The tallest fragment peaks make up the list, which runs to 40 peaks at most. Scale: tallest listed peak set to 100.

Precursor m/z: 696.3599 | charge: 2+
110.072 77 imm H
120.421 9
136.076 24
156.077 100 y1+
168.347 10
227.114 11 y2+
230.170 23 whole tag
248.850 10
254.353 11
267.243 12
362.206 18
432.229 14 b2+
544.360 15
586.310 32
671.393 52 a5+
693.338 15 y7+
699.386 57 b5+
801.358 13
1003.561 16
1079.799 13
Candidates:
1. [+229.1629]-DSPGIPPSANAH, 90%
Modified residues: a TMT 6/10/11-plex tag on the N-terminus
Theoretical neutral mass: 1390.7044 Da
Matched intensity: 65%
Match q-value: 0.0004
Species: Homo sapiens
Observed mass: 1390.705 Da
Termini: one end was not made by the enzyme
Order taken from the database: D1-S2, P3-I5, P6-N10

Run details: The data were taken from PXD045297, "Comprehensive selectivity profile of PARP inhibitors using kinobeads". Organism: Homo sapiens. Conditions of this sample: material: lysate mix of HEK293, K-562, HepG2 cells and placenta; method: kinobeads pull-down, TMT labelled. Cleavage enzyme: trypsin.